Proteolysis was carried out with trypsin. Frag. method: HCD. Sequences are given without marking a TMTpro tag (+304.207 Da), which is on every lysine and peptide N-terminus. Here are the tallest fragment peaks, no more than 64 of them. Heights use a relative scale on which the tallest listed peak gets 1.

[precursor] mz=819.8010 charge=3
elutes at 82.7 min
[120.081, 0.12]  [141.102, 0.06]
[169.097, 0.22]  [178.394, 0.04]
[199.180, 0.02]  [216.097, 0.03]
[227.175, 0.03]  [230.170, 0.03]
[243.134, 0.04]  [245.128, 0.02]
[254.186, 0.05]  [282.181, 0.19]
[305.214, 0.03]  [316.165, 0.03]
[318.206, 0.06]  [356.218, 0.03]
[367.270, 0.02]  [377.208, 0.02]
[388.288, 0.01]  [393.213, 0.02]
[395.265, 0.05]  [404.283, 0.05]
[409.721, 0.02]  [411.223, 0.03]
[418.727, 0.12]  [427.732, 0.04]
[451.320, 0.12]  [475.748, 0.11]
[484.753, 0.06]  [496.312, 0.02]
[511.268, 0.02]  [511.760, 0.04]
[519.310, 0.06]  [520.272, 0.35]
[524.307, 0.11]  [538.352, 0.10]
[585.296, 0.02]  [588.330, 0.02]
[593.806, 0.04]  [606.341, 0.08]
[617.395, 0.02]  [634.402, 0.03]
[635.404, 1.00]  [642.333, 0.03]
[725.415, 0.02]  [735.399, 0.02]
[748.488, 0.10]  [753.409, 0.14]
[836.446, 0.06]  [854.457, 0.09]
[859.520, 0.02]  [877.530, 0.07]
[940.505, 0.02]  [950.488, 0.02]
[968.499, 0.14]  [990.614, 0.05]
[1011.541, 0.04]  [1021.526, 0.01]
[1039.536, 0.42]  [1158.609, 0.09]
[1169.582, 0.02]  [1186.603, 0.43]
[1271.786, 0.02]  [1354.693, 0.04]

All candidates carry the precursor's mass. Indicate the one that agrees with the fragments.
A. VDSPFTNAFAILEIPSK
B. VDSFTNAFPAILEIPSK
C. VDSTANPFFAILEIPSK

Pick B, VDSFTNAFPAILEIPSK. b and y ions that find a matching peak: 11 for A, 17 for B and 11 for C.

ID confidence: 99%
Explained peaks: y3 (635.404); b8 (1186.603); b7 (1039.536); PA internal (169.097); PAI internal (282.181); b4 (753.409); b6 (968.499); imm F (120.081); y1 (451.320); PAILE internal (524.307); y2 (538.352); y4 (748.488); a8 (1158.609); b5 (854.457); b3 (606.341); y5 (877.530); b2 (519.310); b5-H2O (836.446); y3++ (318.206); PA-CO internal (141.102); PAIL internal (395.265); b1 (404.283); y6 (990.614); b10 (1354.693); LE internal (243.134); a7 (1011.541); TN internal (216.097); AFP internal (316.165); ILE internal (356.218); tag ion (305.214); IL internal (227.175); b8-NH3 (1169.582); y3-H2O (617.395); FP internal (245.128); y9 (1271.786); IL-CO internal (199.180); b4-H2O (735.399); y5-H2O (859.520); a4 (725.415); b3-H2O (588.330); a6 (940.505); b6-H2O (950.488); b7-H2O (1021.526)